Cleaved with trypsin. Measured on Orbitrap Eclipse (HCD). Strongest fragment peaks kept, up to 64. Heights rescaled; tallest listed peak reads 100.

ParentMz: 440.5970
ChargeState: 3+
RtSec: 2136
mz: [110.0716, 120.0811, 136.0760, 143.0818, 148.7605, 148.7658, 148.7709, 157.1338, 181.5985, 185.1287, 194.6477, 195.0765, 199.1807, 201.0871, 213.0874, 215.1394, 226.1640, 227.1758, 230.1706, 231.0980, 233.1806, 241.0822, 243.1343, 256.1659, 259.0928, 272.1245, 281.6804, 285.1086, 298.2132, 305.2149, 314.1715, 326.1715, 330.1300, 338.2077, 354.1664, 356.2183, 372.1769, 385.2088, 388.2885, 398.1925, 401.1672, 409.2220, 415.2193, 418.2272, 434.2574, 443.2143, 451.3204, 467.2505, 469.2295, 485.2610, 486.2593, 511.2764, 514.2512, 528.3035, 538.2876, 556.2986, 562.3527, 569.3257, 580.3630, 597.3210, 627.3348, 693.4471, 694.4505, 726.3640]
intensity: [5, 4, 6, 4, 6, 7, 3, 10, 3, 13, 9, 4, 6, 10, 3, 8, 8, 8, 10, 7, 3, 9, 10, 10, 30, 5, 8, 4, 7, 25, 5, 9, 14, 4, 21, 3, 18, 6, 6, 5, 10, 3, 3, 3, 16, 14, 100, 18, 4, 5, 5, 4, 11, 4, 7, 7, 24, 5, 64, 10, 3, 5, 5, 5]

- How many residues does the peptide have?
  Residues: 9.

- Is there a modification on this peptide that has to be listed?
  Yes. To be listed: a TMTpro tag on K9.

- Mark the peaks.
  - 451.3204: y1 +K[+304.2071]
- 226.1640: y1^2
- 580.3630: y2 +E
- 693.4471: y3 +L
- 259.0928: b2 +EE
- 372.1769: b3 +I
- 485.2610: b4 +L
- 556.2986: b5 +A
- 627.3348: b6 +A
- 562.3527: y2-H2O
- 281.6804: y2-H2O^2
- 241.0822: b2-H2O
- 354.1664: b3-H2O
- 467.2505: b4-H2O
- 538.2876: b5-H2O
- 231.0980: a2
- 528.3035: a5
- 143.0818: internal AA
- 157.1338: internal LA-CO
- 185.1287: internal LA
- 199.1807: internal IL-CO
- 215.1394: internal EI-CO
- 227.1758: internal IL
- 243.1343: internal EI
- 256.1659: internal LAA
- 298.2132: internal ILA
- 314.1715: internal ALE
- 338.2077: internal EIL-H2O
- 356.2183: internal EIL
- 385.2088: internal AALE
- 305.2149: cleaved tag

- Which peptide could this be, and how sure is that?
  EEILAALEK[+304.2071], probability 99%

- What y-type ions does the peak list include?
  y1, y2 and y3.

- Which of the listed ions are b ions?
  b2, b3, b4, b5 and b6.

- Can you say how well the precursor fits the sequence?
  The deviation from the calculated m/z of 440.5962 is +1.7 ppm.

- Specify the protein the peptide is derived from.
  Prosaposin (Psap, Q61207), residues 463 to 471.